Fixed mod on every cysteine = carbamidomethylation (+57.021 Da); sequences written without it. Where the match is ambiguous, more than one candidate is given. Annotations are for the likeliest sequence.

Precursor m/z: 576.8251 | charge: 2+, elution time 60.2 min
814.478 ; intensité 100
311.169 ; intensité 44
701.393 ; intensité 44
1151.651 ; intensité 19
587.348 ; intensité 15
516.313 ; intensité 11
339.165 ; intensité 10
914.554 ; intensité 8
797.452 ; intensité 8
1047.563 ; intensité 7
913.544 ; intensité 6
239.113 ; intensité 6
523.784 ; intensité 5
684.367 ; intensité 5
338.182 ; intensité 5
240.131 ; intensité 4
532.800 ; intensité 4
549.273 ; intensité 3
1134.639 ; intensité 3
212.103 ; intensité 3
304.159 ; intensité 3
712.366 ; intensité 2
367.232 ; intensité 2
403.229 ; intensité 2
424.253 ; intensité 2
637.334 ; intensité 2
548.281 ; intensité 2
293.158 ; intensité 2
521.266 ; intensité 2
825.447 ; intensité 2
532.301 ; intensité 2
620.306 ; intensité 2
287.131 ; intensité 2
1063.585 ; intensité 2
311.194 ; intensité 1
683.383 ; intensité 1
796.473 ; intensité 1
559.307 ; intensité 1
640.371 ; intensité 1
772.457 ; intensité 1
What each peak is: 212.103: a3, 287.131: y2-NH3, 304.159: y2, 311.169: a4, 339.165: b4, 403.229: y3, 516.313: y4, 532.301: y10-H2O++, 548.281: b6-H2O, 587.348: y5, 620.306: b7-NH3, 637.334: b7, 683.383: y6-H2O, 684.367: y6-NH3, 701.393: y6, 796.473: y7-H2O, 797.452: y7-NH3, 814.478: y7, 913.544: y8, 1063.585: y10-H2O
Best match: AN(-nh3)AVLNALVER (70%)

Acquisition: Sample organism: Flavobacterium johnsoniae. Cleavage enzyme: trypsin. Tandem mass spectra were obtained on timsTOF Pro.